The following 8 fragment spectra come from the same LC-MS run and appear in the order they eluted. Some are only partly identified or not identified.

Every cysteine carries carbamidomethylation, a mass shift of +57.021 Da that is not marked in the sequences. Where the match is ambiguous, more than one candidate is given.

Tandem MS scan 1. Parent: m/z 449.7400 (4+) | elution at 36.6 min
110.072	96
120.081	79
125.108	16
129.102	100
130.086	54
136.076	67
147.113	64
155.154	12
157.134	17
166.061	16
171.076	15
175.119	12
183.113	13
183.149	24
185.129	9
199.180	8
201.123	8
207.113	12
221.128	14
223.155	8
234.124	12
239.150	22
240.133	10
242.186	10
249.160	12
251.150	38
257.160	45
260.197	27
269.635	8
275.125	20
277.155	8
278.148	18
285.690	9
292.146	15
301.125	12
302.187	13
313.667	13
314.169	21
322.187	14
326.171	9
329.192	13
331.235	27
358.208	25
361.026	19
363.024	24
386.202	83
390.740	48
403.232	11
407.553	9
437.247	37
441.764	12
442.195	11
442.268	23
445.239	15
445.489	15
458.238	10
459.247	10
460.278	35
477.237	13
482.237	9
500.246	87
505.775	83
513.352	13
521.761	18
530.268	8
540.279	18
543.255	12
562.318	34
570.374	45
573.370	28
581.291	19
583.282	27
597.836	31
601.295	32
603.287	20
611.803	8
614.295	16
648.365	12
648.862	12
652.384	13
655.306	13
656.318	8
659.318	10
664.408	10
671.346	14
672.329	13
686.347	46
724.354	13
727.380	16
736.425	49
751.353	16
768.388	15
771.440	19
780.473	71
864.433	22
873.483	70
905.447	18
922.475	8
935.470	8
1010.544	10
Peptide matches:
  [+42.0106]-KSENTAIHHYLEALK - 0.99
Interpreted peaks: 147.113 y1+; 260.197 y2+; 331.235 y3+; 460.278 y4+; 736.425 y6+; 873.483 y7+; 437.247 y7++; 1010.544 y8+; 505.775 y8++; 562.318 y9++; 597.836 y10++; 648.365 y11++; 129.102 y1-H2O+; 130.086 y1-NH3+; 242.186 y2-H2O+; 442.268 y4-H2O+; 240.133 b2-H2O+; 655.306 b6-H2O+; 768.388 b7-H2O+; 905.447 b8-H2O+; 521.761 b9-H2O++; 603.287 b10-H2O++; 724.354 b12-H2O++; 445.239 precursor-H2O++++; 314.169 internal LEA; 322.187 internal AIH; 459.247 internal AIHH; 477.237 internal YLEA; 543.255 internal HYLE; 110.072 imm(H); 136.076 imm(Y); 445.489 precursor-H2O++++ iso1; 648.862 y11++ iso1

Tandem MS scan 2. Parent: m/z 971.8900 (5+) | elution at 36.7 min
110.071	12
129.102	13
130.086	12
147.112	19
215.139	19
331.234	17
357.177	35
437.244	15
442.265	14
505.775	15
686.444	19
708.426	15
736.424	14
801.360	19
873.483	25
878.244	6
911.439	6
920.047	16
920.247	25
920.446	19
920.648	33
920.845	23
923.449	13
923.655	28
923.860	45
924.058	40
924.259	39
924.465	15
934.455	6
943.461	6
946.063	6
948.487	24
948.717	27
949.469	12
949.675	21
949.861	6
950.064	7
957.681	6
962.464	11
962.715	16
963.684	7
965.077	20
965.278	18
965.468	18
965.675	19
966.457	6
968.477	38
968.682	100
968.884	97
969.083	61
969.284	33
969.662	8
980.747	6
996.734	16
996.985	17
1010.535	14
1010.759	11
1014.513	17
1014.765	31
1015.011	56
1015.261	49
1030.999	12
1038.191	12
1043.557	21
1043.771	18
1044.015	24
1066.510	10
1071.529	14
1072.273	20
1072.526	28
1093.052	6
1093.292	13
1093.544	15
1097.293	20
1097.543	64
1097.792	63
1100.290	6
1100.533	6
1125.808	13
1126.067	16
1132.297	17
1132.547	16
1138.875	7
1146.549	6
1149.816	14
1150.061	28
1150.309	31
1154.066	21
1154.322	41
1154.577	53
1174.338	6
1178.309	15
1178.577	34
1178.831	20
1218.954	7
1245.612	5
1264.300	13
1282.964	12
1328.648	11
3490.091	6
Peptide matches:
  LENITDDHKHQIHYHYGRFQEFHRKSENTAIHHYLEALK - 0.60
Interpreted peaks: 147.112 y1+; 331.234 y3+; 736.424 y6+; 873.483 y7+; 437.244 y7++; 1010.535 y8+; 505.775 y8++; 357.177 b3+; 801.360 b7+; 1066.510 b9+; 129.102 y1-H2O+; 130.086 y1-NH3+; 442.265 y4-H2O+; 215.139 a2+; 968.477 precursor-NH3^5; 110.071 imm(H); 968.682 precursor-NH3^5 iso1; 968.884 precursor-NH3^5 iso2; 969.083 precursor-NH3^5 iso3

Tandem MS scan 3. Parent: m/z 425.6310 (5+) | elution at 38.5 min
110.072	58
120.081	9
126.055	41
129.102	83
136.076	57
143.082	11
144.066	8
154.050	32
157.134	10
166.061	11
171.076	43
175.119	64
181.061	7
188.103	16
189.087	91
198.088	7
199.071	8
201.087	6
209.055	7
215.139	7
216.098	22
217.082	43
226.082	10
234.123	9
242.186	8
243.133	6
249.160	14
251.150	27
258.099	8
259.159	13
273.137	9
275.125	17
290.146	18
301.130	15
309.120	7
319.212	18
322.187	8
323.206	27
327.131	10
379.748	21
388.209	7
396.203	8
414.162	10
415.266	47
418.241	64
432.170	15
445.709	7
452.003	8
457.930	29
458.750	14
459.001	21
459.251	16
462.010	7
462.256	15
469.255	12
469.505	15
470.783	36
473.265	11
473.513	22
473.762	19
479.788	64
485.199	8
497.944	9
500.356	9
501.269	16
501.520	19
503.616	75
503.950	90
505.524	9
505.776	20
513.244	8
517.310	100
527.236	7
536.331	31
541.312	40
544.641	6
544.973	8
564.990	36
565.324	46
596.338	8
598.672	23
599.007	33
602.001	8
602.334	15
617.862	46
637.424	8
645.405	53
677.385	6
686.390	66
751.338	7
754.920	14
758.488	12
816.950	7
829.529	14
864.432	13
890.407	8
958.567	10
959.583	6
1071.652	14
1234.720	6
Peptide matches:
  SENTAIHHYLEALKVKDR - 0.99
Interpreted peaks: 175.119 y1+; 290.146 y2+; 418.241 y3+; 517.310 y4+; 259.159 y4++; 645.405 y5+; 323.206 y5++; 758.488 y6+; 379.748 y6++; 829.529 y7+; 415.266 y7++; 958.567 y8+; 479.788 y8++; 1071.652 y9+; 536.331 y9++; 1234.720 y10+; 617.862 y10++; 686.390 y11++; 457.930 y11+++; 754.920 y12++; 503.616 y12+++; 541.312 y13+++; 564.990 y14+++; 598.672 y15+++; 217.082 b2+; 432.170 b4+; 890.407 b8+; 445.709 b8++; 527.236 b9++; 470.783 y8-H2O++; 677.385 y11-H2O++; 199.071 b2-H2O+; 414.162 b4-H2O+; 485.199 b5-H2O+; 189.087 a2+; 188.103 internal NT-CO; 198.088 internal NT-H2O; 201.087 internal EA; 215.139 internal LE-CO; 216.098 internal NT; 242.186 internal LK; 243.133 internal LE; 251.150 internal IH; 273.137 internal HY-CO; 275.125 internal HH; 301.130 internal HY; 322.187 internal AIH; 388.209 internal IHH; 110.072 imm(H); 136.076 imm(Y); 503.950 y12+++ iso1; 565.324 y14+++ iso1; 599.007 y15+++ iso1

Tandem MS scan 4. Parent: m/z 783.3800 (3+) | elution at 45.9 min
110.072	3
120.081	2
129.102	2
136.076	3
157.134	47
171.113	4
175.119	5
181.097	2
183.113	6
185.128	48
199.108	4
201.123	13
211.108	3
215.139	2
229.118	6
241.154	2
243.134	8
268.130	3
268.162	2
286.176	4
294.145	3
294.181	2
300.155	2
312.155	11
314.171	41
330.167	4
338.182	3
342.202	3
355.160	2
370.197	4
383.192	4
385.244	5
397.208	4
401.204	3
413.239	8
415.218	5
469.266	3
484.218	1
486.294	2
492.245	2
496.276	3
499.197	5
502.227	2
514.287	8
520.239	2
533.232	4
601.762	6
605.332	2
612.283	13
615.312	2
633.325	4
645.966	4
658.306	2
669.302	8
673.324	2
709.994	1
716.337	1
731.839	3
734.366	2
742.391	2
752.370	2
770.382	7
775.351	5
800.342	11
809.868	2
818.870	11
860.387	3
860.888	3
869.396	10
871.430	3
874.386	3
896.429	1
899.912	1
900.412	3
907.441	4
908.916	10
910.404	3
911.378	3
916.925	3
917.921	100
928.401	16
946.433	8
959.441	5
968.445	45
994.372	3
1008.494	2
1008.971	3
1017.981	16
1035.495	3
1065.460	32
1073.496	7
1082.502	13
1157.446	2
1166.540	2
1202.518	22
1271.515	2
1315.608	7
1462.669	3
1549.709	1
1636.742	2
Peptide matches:
  ALEVTPTSSFLHHQ[+0.9840]MGLCYR - 0.99
Interpreted peaks: 175.119 y1+; 338.182 y2+; 928.401 y7+; 1065.460 y8+; 533.232 y8++; 1202.518 y9+; 601.762 y9++; 1315.608 y10+; 658.306 y10++; 1462.669 y11+; 731.839 y11++; 1549.709 y12+; 775.351 y12++; 1636.742 y13+; 818.870 y13++; 869.396 y14++; 917.921 y15++; 968.445 y16++; 1017.981 y17++; 1082.502 y18++; 185.128 b2+; 314.171 b3+; 413.239 b4+; 514.287 b5+; 911.378 y7-NH3+; 809.868 y13-H2O++; 860.387 y14-H2O++; 908.916 y15-H2O++; 959.441 y16-H2O++; 1008.971 y17-H2O++; 1073.496 y18-H2O++; 496.276 b5-H2O+; 633.325 b12-H2O++; 157.134 a2+; 286.176 a3+; 385.244 a4+; 486.294 a5+; 171.113 internal GL; 181.097 internal TP-H2O; 183.113 internal VT-H2O; 199.108 internal TP; 201.123 internal VT; 211.108 internal EV-H2O; 215.139 internal LE-CO; 229.118 internal EV; 243.134 internal LE; 300.155 internal TPT; 312.155 internal EVT-H2O; 330.167 internal EVT; 342.202 internal LEV; 520.239 internal PTSSF; 110.072 imm(H); 120.081 imm(F); 136.076 imm(Y); 860.888 y14-H2O++ iso1

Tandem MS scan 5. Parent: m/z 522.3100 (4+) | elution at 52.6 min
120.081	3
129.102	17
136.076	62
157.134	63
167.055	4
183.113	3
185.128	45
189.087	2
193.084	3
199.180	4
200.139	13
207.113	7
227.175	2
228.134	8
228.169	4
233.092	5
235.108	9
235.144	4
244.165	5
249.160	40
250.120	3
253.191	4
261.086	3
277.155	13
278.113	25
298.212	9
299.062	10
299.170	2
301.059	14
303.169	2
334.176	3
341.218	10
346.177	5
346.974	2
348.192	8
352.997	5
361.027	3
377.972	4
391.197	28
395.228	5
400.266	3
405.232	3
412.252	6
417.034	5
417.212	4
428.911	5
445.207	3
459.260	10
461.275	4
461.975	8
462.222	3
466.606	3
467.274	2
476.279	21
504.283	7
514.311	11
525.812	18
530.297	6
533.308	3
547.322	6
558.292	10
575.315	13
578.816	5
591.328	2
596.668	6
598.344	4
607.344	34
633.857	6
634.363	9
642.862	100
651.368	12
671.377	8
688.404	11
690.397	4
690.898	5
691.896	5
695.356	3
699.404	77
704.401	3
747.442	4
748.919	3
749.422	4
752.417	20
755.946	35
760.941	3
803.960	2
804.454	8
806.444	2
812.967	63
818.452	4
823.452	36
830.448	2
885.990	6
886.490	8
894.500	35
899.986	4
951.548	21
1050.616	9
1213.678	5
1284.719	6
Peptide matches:
  LALYNLLAYVKHLKGQNK - 0.90
Interpreted peaks: 951.548 y16++; 476.279 y16++++; 185.128 b2+; 298.212 b3+; 461.275 b4+; 575.315 b5+; 688.404 b6+; 467.274 b12+++; 129.102 y1-H2O+; 886.490 y15-NH3++; 558.292 b5-NH3+; 671.377 b6-NH3+; 691.896 b12-NH3++; 157.134 a2+; 547.322 a5+; 334.176 internal AYV; 341.218 internal NLL; 348.192 internal ALY; 391.197 internal LYN; 412.252 internal NLLA; 504.283 internal LYNL; 136.076 imm(Y)

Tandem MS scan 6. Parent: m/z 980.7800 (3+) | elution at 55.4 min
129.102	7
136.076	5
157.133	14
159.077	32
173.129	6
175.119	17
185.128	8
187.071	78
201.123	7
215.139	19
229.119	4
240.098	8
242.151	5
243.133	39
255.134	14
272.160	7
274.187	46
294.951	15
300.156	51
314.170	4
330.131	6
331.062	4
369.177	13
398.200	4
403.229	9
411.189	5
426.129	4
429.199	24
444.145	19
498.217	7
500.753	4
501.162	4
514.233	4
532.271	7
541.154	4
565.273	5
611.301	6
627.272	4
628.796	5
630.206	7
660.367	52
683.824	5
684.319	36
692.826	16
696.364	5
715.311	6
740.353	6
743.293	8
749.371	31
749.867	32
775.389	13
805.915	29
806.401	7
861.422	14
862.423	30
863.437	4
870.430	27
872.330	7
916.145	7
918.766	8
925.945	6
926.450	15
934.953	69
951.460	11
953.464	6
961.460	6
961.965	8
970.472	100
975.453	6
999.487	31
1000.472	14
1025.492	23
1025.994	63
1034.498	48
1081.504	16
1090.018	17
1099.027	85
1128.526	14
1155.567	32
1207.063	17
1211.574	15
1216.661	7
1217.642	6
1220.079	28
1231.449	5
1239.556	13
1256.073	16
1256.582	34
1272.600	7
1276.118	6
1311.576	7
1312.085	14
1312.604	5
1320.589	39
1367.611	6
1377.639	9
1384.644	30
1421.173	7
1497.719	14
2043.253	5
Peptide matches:
  [+42.0106]-DALECLEQAEEIIQQEHSDKEEVR - 0.90
Interpreted peaks: 175.119 y1+; 274.187 y2+; 403.229 y3+; 532.271 y4+; 660.367 y5+; 775.389 y6+; 862.423 y7+; 999.487 y8+; 1128.526 y9+; 1256.582 y10+; 628.796 y10++; 1384.644 y11+; 692.826 y11++; 1497.719 y12+; 749.371 y12++; 805.915 y13++; 870.430 y14++; 934.953 y15++; 970.472 y16++; 1034.498 y17++; 1099.027 y18++; 1155.567 y19++; 1239.556 y10-NH3+; 1367.611 y11-NH3+; 683.824 y11-H2O++; 684.319 y11-NH3++; 740.353 y12-H2O++; 861.422 y14-H2O++; 925.945 y15-H2O++; 926.450 y15-NH3++; 961.460 y16-H2O++; 961.965 y16-NH3++; 1025.492 y17-H2O++; 1025.994 y17-NH3++; 1090.018 y18-H2O++; 314.170 a3+; 157.133 internal AL-CO; 185.128 internal AL; 201.123 internal EV-CO; 215.139 internal LE-CO; 229.119 internal EV; 242.151 internal IQ; 243.133 internal LE; 330.131 internal AEE; 749.867 y12++ iso1

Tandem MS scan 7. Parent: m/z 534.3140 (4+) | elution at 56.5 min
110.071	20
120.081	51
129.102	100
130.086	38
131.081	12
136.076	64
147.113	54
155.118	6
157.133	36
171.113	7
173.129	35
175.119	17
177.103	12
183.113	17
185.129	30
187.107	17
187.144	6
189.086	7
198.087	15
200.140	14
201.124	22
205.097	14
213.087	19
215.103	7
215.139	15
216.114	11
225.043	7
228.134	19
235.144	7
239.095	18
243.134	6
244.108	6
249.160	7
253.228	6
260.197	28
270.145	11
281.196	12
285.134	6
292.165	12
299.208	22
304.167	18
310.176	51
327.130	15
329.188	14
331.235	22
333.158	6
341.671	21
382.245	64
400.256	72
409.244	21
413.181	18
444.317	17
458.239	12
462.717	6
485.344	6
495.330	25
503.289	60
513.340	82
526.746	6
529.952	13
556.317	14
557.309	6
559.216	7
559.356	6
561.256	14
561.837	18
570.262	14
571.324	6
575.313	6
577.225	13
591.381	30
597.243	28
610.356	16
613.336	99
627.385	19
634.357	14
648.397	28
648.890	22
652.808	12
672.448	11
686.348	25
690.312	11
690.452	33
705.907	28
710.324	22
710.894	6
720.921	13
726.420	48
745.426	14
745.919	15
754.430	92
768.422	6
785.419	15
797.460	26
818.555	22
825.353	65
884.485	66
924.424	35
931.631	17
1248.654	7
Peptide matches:
  KAVTLNPDNSYIKVFLALK - 0.99
Interpreted peaks: 147.113 y1+; 260.197 y2+; 331.235 y3+; 444.317 y4+; 591.381 y5+; 690.452 y6+; 818.555 y7+; 931.631 y8+; 648.397 y11++; 705.907 y12++; 754.430 y13++; 503.289 y13+++; 200.140 b2+; 299.208 b3+; 400.256 b4+; 513.340 b5+; 627.385 b6+; 129.102 y1-H2O+; 130.086 y1-NH3+; 745.426 y13-H2O++; 745.919 y13-NH3++; 183.113 b2-NH3+; 281.196 b3-H2O+; 382.245 b4-H2O+; 495.330 b5-H2O+; 610.356 b6-NH3+; 485.344 a5+; 157.133 internal LA-CO; 171.113 internal AV; 173.129 internal VT-CO; 185.129 internal LA; 187.144 internal TL-CO; 201.124 internal VT; 213.087 internal PD; 215.139 internal TL; 228.134 internal LN; 327.130 internal NPD; 577.225 internal PDNSY; 690.312 internal PDNSYI; 120.081 imm(F); 136.076 imm(Y)

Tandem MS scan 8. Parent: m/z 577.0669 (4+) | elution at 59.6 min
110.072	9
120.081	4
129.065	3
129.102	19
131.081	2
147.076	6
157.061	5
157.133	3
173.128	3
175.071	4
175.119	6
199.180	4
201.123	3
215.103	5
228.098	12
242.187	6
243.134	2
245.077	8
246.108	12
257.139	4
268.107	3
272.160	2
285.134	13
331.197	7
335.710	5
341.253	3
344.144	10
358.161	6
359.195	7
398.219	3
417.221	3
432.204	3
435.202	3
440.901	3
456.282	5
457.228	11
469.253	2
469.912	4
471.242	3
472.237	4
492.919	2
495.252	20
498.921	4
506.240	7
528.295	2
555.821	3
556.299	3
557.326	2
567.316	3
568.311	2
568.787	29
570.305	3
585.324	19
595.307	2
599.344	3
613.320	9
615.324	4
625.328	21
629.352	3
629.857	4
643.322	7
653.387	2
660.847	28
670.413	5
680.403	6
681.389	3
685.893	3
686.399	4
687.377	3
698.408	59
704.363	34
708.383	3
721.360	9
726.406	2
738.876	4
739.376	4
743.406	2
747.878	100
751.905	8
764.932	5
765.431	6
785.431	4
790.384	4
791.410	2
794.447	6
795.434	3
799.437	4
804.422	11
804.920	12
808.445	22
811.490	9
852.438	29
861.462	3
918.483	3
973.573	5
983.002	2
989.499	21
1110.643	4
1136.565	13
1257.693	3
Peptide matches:
  LKVDELISSAIFHFKAAMER - 0.99
Interpreted peaks: 175.119 y1+; 435.202 y3+; 506.240 y4+; 852.438 y7+; 989.499 y8+; 495.252 y8++; 1136.565 y9+; 568.787 y9++; 625.328 y10++; 417.221 y10+++; 660.847 y11++; 440.901 y11+++; 704.363 y12++; 469.912 y12+++; 747.878 y13++; 498.921 y13+++; 804.422 y14++; 983.002 y17++; 242.187 b2+; 341.253 b3+; 456.282 b4+; 585.324 b5+; 698.408 b6+; 811.490 b7+; 738.876 y13-H2O++; 567.316 b5-H2O+; 680.403 b6-H2O+; 557.326 a5+; 670.413 a6+; 147.076 internal SS-CO; 157.061 internal SS-H2O; 173.128 internal IS-CO; 175.071 internal SS; 201.123 internal IS; 215.103 internal VD; 228.098 internal SSA-H2O; 243.134 internal EL; 245.077 internal DE; 246.108 internal SSA; 257.139 internal FH-CO; 272.160 internal SAI; 285.134 internal FH; 344.144 internal VDE; 358.161 internal DEL; 359.195 internal ISSA; 398.219 internal IFH; 432.204 internal FHF; 457.228 internal VDEL; 469.253 internal AIFH; 471.242 internal DELI; 472.237 internal KVDE; 110.072 imm(H); 120.081 imm(F); 739.376 y13-H2O++ iso1; 804.920 y14++ iso1

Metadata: This one is from Homo sapiens. Proteins were proteolysed with trypsin. The method of fragmentation was HCD.